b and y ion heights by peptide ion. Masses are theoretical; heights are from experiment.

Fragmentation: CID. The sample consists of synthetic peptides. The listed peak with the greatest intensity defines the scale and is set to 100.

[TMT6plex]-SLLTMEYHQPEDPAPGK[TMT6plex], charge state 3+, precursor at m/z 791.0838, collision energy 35
265.679/2 y3^2, 301.197/3 y4^2
376.276/11 y1, 407.237/1 y6^2
430.286/3 b2, 433.297/2 y2
471.758/2 y7^2, 520.285/4 y8^2
530.350/32 y3, 543.370/3 b3
584.314/3 y9^2, 601.387/3 y4
602.815/26 b8^2, 644.418/4 b4
652.843/13 y10^2, 666.845/100 b9^2
698.440/76 y5, 715.371/2 b10^2
734.375/13 y11^2, 775.459/6 b5
779.892/3 b11^2, 813.467/7 y6
837.406/90 b12^2, 864.417/2 y13^2
885.932/2 b13^2, 904.501/22 b6
914.940/1 y14^2, 921.451/14 b14^2
942.509/2 y7, 969.977/1 b15^2
971.483/1 y15^2, 998.488/4 b16^2
1028.025/1 y16^2, 1039.562/57 y8
1067.564/21 b7, 1204.623/10 b8
1332.682/6 b9

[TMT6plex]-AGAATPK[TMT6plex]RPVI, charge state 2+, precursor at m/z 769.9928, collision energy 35
231.170/1 y2, 301.207/15 b1
358.229/17 b2, 429.266/29 b3
469.821/7 y6^2, 484.324/6 y4
500.303/32 b4, 520.345/3 y7^2
528.334/10 b7^2, 555.863/4 y8^2
591.382/3 y9^2, 601.351/32 b5
606.385/72 b8^2, 619.893/12 y10^2
654.911/16 b9^2, 704.445/100 b10^2
841.582/2 y5, 938.635/55 y6
1039.682/23 y7, 1055.661/9 b7
1110.720/24 y8, 1181.757/9 y9
1211.762/2 b8, 1238.778/28 y10
1308.815/2 b9

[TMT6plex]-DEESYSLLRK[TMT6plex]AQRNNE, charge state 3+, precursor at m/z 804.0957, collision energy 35
345.197/40 b1, 474.240/23 b2
532.247/3 y4, 544.804/10 y7^2
603.282/37 b3, 622.855/7 y8^2
660.306/10 y5, 661.843/17 b9^2
679.397/57 y9^2, 690.314/10 b4
731.343/27 y6, 735.939/10 y10^2
779.455/10 y11^2, 840.472/10 b10^2
853.378/13 b5, 860.986/7 y12^2
875.991/10 b11^2, 904.502/77 y13^2
940.410/27 b6, 969.024/53 y14^2
1018.070/10 b13^2, 1033.545/100 y15^2
1053.494/20 b7, 1075.092/7 b14^2
1088.601/23 y7, 1132.113/3 b15^2
1166.578/7 b8, 1322.679/3 b9

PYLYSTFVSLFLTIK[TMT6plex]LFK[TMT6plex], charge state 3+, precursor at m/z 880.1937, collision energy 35
376.276/16 y1, 497.347/14 y4^2
553.889/100 y5^2, 604.413/4 y6^2
624.303/13 b5, 660.955/14 y7^2
725.350/2 b6, 791.031/3 y9^2
834.547/49 y10^2, 957.615/3 y12^2
971.487/11 b8, 993.686/38 y4
1008.139/41 y13^2, 1106.770/11 y5
1132.153/7 b17^2, 1133.187/2 y15^2
1189.729/2 y16^2, 1207.818/12 y6
1318.672/37 b11, 1320.902/23 y7
1431.756/4 b12, 1532.804/20 b13
1645.888/2 b14

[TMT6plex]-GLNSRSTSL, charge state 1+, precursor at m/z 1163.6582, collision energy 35
400.276/16 b2, 407.214/4 y4
514.319/33 b3, 563.315/9 y5
601.351/31 b4, 650.347/29 y6
757.452/100 b5, 764.390/13 y7
844.484/31 b6, 877.474/9 y8
945.531/29 b7, 1032.564/86 b8

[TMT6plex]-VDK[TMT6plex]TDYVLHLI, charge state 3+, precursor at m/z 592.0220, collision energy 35
245.186/3 y2, 382.245/4 y3
444.266/3 b2, 495.329/3 y4
509.303/30 b5^2, 640.369/46 b7^2
665.900/3 y9^2, 696.911/100 b8^2
757.461/3 y6, 765.440/30 b9^2

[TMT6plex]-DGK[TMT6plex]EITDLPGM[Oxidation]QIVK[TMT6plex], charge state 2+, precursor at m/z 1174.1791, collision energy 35
376.276/11 y1, 888.519/11 b4
973.573/5 y13^2, 986.545/16 b14^2
1002.084/79 y14^2, 1017.596/26 y7
1102.651/5 b6, 1130.681/63 y8
1217.678/100 b7, 1245.707/5 y9
1330.762/32 b8, 1346.755/5 y10
1972.083/16 b14

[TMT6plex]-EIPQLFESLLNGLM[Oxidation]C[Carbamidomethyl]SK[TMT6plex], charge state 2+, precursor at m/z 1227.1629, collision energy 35
359.213/30 b1, 376.276/10 y1
463.308/10 y2, 472.297/100 b2
623.338/20 y3, 697.408/30 b4
770.374/20 y4, 810.492/40 b5
940.479/70 y6, 957.561/40 b6
991.518/50 y15^2, 1048.060/10 y16^2
1054.522/50 y7, 1086.603/50 b7
1167.606/40 y8, 1173.635/40 b8
1280.690/10 y9, 1286.719/40 b9
1367.722/30 y10, 1399.803/50 b10
1496.765/30 y11, 1513.846/30 b11
1643.833/30 y12, 1683.952/20 b13
1982.029/50 y15

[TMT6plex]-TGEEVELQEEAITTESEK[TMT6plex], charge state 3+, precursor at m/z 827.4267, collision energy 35
331.218/5 b1, 376.276/62 y1
505.318/54 y2, 517.282/2 b3
518.790/3 y7^2, 592.350/100 y3
618.830/3 y9^2, 646.325/6 b4
683.351/2 y10^2, 721.393/56 y4
745.393/13 b5, 747.380/3 y11^2
803.922/17 y12^2, 822.441/3 y5
868.444/2 y13^2, 874.436/22 b6
923.488/54 y6, 982.499/2 y15^2
987.520/24 b7, 1036.572/8 y7
1075.531/3 y17^2, 1107.609/3 y8
1115.578/25 b8, 1244.621/5 b9
1373.663/5 b10, 1444.700/10 b11
1557.785/14 b12, 1658.832/2 b13

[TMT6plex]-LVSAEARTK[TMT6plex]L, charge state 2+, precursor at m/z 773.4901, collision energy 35
343.254/36 b1, 409.276/9 y5^2
442.323/31 b2, 473.798/9 y6^2
478.790/4 b7^2, 489.360/9 y2
529.355/15 b3, 552.832/2 y8^2
590.407/13 y3, 600.392/13 b4
602.367/5 y9^2, 707.943/40 b9^2
729.434/100 b5, 746.509/11 y4
800.472/15 b6, 817.546/87 y5
946.588/13 y6, 956.573/9 b7
1017.625/13 y7, 1057.620/4 b8
1104.657/49 y8, 1203.726/44 y9

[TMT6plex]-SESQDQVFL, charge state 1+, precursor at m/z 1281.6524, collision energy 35
446.245/6 b2, 533.277/4 b3
661.335/8 b4, 776.362/87 b5
904.421/69 b6, 1003.489/100 b7
1150.558/70 b8

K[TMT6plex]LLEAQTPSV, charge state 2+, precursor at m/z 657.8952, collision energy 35
205.118/2 y2, 302.171/58 y3
403.219/15 y4, 456.789/2 b6^2
471.349/1 b2, 507.313/33 b7^2
531.277/3 y5, 555.840/3 b8^2
584.433/5 b3, 599.356/12 b9^2
602.314/5 y6, 713.476/5 b4
731.357/2 y7, 784.513/5 b5
912.572/18 b6, 1013.619/100 b7